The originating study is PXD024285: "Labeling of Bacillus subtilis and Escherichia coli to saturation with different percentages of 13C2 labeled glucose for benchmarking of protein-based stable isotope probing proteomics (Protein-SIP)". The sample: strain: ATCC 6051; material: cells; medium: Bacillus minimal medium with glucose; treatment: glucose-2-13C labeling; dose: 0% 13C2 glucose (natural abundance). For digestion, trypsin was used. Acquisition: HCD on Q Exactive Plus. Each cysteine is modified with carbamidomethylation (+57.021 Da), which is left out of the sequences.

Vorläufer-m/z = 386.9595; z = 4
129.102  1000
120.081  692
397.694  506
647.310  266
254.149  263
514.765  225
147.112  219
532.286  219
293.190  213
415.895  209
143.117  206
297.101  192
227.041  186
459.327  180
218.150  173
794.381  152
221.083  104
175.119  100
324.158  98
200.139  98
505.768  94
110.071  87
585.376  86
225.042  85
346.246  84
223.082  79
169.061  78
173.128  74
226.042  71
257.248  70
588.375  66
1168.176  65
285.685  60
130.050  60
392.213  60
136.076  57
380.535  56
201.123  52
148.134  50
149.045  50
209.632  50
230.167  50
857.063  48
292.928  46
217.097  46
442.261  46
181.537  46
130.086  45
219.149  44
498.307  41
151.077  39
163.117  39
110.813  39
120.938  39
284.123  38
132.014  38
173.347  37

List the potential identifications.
{"EGIAKEEAEELKAK": "very high, 99%"}

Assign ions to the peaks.
y1-H2O 129.102, y9-H2O²⁺ 514.765, y1 147.112, y11³⁺ 415.895, y4 459.327, y2 218.150, y2-H2O 200.139, y3 346.246, b2-H2O 169.061, y5 588.375, y5-H2O²⁺ 285.685, y10³⁺ 392.213, y2-NH3 201.123, y4²⁺ 230.167, y1-NH3 130.086

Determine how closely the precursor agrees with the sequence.
The calculated m/z is 386.9596, so the error is -0.3 ppm.